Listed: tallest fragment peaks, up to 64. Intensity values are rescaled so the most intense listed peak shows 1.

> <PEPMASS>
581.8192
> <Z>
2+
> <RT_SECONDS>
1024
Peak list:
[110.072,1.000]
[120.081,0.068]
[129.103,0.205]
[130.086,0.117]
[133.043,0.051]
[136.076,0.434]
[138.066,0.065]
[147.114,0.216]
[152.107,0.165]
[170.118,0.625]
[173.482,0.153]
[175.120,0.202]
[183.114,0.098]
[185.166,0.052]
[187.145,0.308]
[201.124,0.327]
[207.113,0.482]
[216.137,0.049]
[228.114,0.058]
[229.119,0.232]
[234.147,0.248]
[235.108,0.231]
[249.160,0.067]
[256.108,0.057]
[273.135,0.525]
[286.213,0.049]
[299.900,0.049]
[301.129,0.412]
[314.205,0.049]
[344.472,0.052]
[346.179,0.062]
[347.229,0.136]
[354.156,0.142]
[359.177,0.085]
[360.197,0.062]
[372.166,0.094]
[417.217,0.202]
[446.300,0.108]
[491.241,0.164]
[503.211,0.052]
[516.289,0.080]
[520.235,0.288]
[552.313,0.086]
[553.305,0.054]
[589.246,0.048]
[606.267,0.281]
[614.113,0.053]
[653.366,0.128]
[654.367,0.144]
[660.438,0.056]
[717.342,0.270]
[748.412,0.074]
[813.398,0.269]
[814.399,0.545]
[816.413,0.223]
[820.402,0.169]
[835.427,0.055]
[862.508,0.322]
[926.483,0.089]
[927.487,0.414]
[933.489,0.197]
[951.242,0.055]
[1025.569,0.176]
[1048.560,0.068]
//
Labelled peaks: 110.072 -> immonium H, 129.103 -> y(1)-H2O, 130.086 -> y(1)-NH3, 136.076 -> immonium Y, 147.114 -> y(1), 216.137 -> y(2)-H2O, 234.147 -> y(2), 273.135 -> a(2), 301.129 -> b(2), 347.229 -> y(3), 354.156 -> b(3)-H2O, 359.177 -> b(5)++, 372.166 -> b(3), 417.217 -> internal AMK[hydroxyisobutyryl], 446.300 -> y(4), 503.211 -> b(4), 516.289 -> internal AMK[hydroxyisobutyryl]V, 660.438 -> y(5), 717.342 -> b(5), 816.413 -> b(6), 862.508 -> y(7), 1025.569 -> y(8)
Putative IDs:
#1 HYAMK[hydroxyisobutyryl]VLSK [0.90]
Molecular formula: C53H87N13O14S
Monoisotopic mass: 1161.6216 Da
Backbone bonds with an ion: 8 of 8
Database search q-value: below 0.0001
Protein: Calcium/calmodulin-dependent protein kinase kinase 1 (Camkk1, Q8VBY2)
Taxon: Mus musculus
Precursor neutral mass: 1161.624 Da

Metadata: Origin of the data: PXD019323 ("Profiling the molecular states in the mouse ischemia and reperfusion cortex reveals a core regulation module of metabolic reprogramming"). Sample species: Mus musculus. Protease used: trypsin. The instrument in this experiment was Q Exactive Plus; ions were fragmented by HCD.